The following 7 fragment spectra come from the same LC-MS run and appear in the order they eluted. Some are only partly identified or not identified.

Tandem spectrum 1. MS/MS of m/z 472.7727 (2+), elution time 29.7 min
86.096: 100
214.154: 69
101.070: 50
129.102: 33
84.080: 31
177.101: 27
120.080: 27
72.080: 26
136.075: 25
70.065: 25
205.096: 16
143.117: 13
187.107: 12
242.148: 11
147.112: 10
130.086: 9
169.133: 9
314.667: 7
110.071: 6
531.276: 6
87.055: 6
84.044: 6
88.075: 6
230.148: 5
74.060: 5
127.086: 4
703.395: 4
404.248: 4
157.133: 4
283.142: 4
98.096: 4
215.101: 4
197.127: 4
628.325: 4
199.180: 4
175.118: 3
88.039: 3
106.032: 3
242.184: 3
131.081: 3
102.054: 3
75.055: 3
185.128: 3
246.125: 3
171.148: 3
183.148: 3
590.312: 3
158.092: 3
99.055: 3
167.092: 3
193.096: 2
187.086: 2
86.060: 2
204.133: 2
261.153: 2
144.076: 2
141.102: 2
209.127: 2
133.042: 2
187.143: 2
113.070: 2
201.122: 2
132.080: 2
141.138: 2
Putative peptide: [Carbamidomethyl]-ALIADSGLK
Estimated probability: 0.65
Competing matches: n/a
Peaks accounted for: 147.112 = y1 +K; 404.248 = y4 +SGL; 590.312 = y6 +AD; 703.395 = y7 +I; 242.148 = b2 +[Carbamidomethyl]-AL; 628.325 = b6; 129.102 = y1-18; 130.086 = y1-17; 242.184 = y2-18; 101.070 = a1; 214.154 = a2; 157.133 = IA-28 internal; 185.128 = IA internal; 84.080 = K-17 immonium; 86.096 = L/I immonium; 88.039 = D immonium

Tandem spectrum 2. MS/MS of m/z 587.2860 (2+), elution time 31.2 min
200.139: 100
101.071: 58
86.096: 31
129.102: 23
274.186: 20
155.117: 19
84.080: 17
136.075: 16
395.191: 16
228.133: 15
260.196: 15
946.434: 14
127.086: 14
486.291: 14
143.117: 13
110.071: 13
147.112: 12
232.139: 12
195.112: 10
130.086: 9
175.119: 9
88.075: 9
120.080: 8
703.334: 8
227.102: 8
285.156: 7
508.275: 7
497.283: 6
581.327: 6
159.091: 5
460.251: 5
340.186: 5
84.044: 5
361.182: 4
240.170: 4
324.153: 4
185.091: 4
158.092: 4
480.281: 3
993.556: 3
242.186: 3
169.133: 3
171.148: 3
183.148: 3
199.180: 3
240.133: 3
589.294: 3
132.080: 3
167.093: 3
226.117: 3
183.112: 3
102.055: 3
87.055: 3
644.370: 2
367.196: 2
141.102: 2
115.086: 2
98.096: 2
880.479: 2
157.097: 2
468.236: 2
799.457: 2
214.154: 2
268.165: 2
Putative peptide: [Carbamidomethyl]-AVGWNEVEGR
Estimated probability: 0.70
Competing matches: n/a
Peaks accounted for: 175.119 = y1 +R; 232.139 = y2 +G; 361.182 = y3 +E; 460.251 = y4 +V; 589.294 = y5 +E; 703.334 = y6 +N; 946.434 = y8 +GW; 228.133 = b2 +[Carbamidomethyl]-AV; 285.156 = b3 +G; 158.092 = y1-17; 101.071 = a1; 200.139 = a2; 84.044 = E-18 immonium; 87.055 = N immonium; 102.055 = E immonium; 159.091 = W immonium

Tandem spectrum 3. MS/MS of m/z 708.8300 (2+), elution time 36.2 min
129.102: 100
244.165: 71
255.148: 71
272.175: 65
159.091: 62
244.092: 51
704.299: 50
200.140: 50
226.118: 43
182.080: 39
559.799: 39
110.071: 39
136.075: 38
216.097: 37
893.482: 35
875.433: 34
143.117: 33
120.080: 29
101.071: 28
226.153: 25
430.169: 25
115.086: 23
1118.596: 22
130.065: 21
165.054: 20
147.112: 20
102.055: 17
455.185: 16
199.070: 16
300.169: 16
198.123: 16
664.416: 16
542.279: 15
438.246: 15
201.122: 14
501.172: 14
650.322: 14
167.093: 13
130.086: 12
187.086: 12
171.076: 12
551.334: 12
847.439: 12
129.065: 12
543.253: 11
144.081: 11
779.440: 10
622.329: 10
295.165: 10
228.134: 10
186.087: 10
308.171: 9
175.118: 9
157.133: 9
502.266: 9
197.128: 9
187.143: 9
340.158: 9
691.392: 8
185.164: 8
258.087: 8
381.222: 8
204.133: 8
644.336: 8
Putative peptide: [Carbamidomethyl]-GEWLAVPC[Carbamidomethyl]QDGK
Estimated probability: 0.70
Competing matches: n/a
Peaks accounted for: 147.112 = y1 +K; 204.133 = y2 +G; 704.299 = y6; 244.092 = b2 +[Carbamidomethyl]-GE; 430.169 = b3 +W; 543.253 = b4 +L; 129.102 = y1-18; 130.086 = y1-17; 216.097 = a2; 101.071 = Q immonium; 102.055 = E immonium; 159.091 = W immonium

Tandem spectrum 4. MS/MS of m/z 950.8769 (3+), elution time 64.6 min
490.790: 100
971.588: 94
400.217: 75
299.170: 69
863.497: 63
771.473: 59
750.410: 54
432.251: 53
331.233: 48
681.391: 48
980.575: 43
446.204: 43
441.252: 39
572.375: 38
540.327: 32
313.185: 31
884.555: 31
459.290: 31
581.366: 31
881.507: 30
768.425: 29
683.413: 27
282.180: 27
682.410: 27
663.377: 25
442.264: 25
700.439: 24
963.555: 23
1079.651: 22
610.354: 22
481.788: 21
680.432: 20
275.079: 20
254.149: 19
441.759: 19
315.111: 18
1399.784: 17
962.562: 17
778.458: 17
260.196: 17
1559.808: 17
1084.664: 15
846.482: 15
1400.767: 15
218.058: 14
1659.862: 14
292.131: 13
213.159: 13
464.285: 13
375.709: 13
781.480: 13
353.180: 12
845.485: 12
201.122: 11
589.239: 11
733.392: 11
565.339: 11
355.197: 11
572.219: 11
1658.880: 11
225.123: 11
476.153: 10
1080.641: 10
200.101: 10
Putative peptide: [Carbamidomethyl]-LQTPLASLVVIVC[Carbamidomethyl]GGSNISLAQLQALK
Estimated probability: 0.60
Competing matches: n/a
Peaks accounted for: 260.196 = y2 +LK; 331.233 = y3 +A; 459.290 = y4 +Q; 572.375 = y5 +L; 700.439 = y6 +Q; 771.473 = y7 +A; 884.555 = y8 +L; 971.588 = y9 +S; 1084.664 = y10 +I; 1399.784 = y14; 1559.808 = y15 +C[Carbamidomethyl]; 1658.880 = y16 +V; 299.170 = b2 +[Carbamidomethyl]-LQ; 400.217 = b3 +T; 610.354 = b5 +PL; 681.391 = b6 +A; 768.425 = b7 +S; 881.507 = b8 +L; 980.575 = b9 +V; 1079.651 = b10 +V; 442.264 = y4-17; 683.413 = y6-17; 663.377 = b6-18; 750.410 = b7-18; 863.497 = b8-18; 962.562 = b9-18; 963.555 = b9-17; 200.101 = AQ internal; 201.122 = SL internal; 213.159 = LV internal; 218.058 = C[Carbamidomethyl]G internal; 275.079 = C[Carbamidomethyl]GG internal; 282.180 = PLA internal; 313.185 = LAQ internal; 581.366 = PLASLV internal

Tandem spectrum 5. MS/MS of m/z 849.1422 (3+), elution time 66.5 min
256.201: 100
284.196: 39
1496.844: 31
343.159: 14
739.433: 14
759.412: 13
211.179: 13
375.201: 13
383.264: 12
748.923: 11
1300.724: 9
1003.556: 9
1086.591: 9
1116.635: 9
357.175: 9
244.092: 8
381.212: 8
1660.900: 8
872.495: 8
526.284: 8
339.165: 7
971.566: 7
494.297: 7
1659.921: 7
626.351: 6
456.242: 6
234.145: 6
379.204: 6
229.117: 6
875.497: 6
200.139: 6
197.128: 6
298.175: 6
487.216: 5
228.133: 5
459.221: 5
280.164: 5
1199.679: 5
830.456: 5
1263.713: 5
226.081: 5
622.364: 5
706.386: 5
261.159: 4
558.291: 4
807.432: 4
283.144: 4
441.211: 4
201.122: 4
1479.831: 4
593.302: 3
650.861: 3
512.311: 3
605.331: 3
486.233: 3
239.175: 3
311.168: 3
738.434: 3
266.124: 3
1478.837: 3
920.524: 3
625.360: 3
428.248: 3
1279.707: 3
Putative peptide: [Carbamidomethyl]-IIVENLFYPVTLDVLHQIFSK
Estimated probability: 0.75
Competing matches: n/a
Peaks accounted for: 234.145 = y2 +SK; 381.212 = y3 +F; 494.297 = y4 +I; 759.412 = y6 +HQ; 872.495 = y7 +L; 971.566 = y8 +V; 1086.591 = y9 +D; 1199.679 = y10 +L; 1300.724 = y11 +T; 650.861 = y11(2+); 1496.844 = y13 +PV; 748.923 = y13(2+); 1659.921 = y14 +Y; 830.456 = y14(2+); 284.196 = b2 +[Carbamidomethyl]-II; 383.264 = b3 +V; 512.311 = b4 +E; 626.351 = b5 +N; 739.433 = b6 +L; 605.331 = y5-17; 1478.837 = y13-18; 1479.831 = y13-17; 256.201 = a2; 197.128 = PV internal; 200.139 = NL-28 internal; 201.122 = VT internal; 226.081 = EN-18 internal; 228.133 = NL internal; 229.117 = VE internal; 244.092 = EN internal; 261.159 = LF internal; 266.124 = HQ internal; 280.164 = PVT-18 internal; 298.175 = PVT internal; 339.165 = ENL-18 internal; 343.159 = VEN internal; 357.175 = ENL internal; 375.201 = NLF internal; 456.242 = IVEN internal; 526.284 = PVTLD internal

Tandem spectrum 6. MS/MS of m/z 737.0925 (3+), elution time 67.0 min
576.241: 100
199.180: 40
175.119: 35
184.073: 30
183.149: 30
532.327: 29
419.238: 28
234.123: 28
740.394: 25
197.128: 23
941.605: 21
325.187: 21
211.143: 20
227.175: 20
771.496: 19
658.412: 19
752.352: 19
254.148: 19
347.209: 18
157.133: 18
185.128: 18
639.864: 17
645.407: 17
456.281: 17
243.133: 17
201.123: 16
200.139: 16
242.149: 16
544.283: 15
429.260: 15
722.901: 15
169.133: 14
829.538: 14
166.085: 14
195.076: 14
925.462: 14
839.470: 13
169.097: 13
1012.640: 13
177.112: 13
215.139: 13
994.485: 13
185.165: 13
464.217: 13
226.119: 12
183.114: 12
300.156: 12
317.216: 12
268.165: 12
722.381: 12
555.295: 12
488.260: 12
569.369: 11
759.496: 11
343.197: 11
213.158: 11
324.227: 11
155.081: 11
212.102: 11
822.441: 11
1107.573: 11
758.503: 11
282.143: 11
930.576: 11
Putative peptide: LAGDAPTLADLAAVTALLLPFR
Estimated probability: 0.90
Competing matches: n/a
Theoretical neutral mass: 2208.2518 Da
Share of listed intensity explained: 18%
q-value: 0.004
Termini: one end was not made by the enzyme
Peaks accounted for: 175.119 = y1 +R; 419.238 = y3 +PF; 532.327 = y4 +L; 645.407 = y5 +L; 758.503 = y6 +L; 829.538 = y7 +A; 930.576 = y8 +T; 185.128 = b2 +LA; 242.149 = b3 +G; 925.462 = b10; 157.133 = a2

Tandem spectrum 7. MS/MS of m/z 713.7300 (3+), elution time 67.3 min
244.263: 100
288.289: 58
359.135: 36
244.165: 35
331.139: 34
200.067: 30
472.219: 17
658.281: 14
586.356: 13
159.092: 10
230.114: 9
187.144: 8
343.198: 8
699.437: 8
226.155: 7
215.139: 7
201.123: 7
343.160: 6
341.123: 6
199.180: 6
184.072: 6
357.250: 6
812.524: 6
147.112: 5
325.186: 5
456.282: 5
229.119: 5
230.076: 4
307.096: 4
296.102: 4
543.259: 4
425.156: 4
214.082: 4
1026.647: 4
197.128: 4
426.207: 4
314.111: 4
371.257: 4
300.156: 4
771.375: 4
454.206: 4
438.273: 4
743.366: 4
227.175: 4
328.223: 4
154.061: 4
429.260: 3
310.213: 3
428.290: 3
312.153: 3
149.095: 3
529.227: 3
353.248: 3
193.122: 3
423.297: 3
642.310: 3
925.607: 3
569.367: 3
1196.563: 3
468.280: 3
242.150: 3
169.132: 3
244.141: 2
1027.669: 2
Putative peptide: [Carbamidomethyl]-DWLADINDITILLTQIPK
Estimated probability: 0.70
Competing matches: n/a
Peaks accounted for: 147.112 = y1 +K; 244.165 = y2 +P; 357.250 = y3 +I; 586.356 = y5 +TQ; 699.437 = y6 +L; 812.524 = y7 +L; 925.607 = y8 +I; 1026.647 = y9 +T; 359.135 = b2 +[Carbamidomethyl]-DW; 472.219 = b3 +L; 543.259 = b4 +A; 658.281 = b5 +D; 226.155 = y2-18; 468.280 = y4-17; 341.123 = b2-18; 454.206 = b3-18; 1196.563 = b10-18; 331.139 = a2; 300.156 = LAD internal; 310.213 = ITI-18 internal; 325.186 = LTQ-18 internal; 328.223 = ITI internal; 343.160 = DIN internal; 343.198 = LTQ internal; 456.282 = LLTQ internal; 159.092 = W immonium

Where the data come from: Protein digestion was performed with trypsin. For these spectra the fragmentation method was HCD.